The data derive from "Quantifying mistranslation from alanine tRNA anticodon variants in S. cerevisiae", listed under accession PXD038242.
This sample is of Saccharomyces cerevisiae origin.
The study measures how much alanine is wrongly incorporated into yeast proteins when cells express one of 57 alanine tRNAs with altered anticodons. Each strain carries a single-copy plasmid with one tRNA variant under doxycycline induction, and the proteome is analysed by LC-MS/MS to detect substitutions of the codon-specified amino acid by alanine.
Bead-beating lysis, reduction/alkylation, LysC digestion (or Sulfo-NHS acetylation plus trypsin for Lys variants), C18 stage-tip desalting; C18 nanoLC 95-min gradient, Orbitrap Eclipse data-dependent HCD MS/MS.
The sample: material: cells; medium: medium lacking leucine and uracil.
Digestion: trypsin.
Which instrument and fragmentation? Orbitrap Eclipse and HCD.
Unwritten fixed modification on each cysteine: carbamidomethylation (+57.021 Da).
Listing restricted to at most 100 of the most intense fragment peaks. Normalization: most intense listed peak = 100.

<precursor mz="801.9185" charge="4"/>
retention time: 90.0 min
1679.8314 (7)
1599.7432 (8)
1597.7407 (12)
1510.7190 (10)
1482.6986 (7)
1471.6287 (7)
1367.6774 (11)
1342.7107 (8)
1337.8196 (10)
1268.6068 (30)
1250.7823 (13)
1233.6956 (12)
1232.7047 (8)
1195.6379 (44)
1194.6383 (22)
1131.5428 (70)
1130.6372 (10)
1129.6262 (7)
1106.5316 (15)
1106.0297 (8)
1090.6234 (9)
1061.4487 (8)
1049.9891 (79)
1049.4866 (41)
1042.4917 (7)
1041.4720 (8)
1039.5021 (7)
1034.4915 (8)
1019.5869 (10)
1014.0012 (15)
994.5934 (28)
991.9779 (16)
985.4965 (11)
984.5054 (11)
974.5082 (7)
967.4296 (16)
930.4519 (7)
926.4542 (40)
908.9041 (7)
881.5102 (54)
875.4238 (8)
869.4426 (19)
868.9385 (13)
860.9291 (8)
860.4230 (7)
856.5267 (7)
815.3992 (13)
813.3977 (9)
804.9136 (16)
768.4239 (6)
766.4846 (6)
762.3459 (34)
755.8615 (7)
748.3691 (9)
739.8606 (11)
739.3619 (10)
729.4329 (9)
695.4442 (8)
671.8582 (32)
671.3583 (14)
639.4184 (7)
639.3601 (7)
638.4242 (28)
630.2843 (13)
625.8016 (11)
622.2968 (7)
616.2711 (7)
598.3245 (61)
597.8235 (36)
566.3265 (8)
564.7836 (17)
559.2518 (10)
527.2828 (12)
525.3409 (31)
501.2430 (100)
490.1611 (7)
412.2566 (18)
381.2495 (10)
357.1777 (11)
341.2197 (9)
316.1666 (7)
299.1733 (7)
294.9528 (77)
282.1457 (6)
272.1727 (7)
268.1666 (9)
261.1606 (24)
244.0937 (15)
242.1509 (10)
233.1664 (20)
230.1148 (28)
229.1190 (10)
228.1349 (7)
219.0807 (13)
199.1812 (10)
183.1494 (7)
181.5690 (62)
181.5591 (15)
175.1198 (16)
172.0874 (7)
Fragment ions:
  175.12 y1
  199.18 a2
  242.15 int(LGA)
  244.09 int(GAD)
  341.22 int(K(ac)LG)
  357.18 int(DQI)
  412.26 int(LQK(ac))
  490.16 int(DMDQ)
  501.24 y4
  525.34 b4
  616.27 y5
  625.80 y11-H2O^2
  638.42 b5
  695.44 b6
  739.36 y13-H2O^2
  739.86 y13-NH3^2
  748.37 y13^2
  766.48 b7
  804.91 y14^2
  860.42 y15-NH3^2
  860.93 y15-NH3^2 isotope
  868.94 y15^2
  869.44 y15^2 isotope
  881.51 b8
  926.45 y16^2
  991.98 y17^2
  994.59 b9
  1034.49 y9
  1049.49 y18^2
  1049.99 y18^2 isotope
  1106.03 y19^2
  1106.53 y19^2 isotope
  1131.54 y10
  1268.61 y11
  1367.68 y12
First choice: LLQK(ac)LGADLIDMDQIQVHPTGFIDPNDR (prob. 0.95)
PTMs: acetylation on K4 | Molecular formula: C141H226N38O45S | Mass error: +5.1 ppm | Explained intensity: 45% | Cleavages seen: 19 of 27 | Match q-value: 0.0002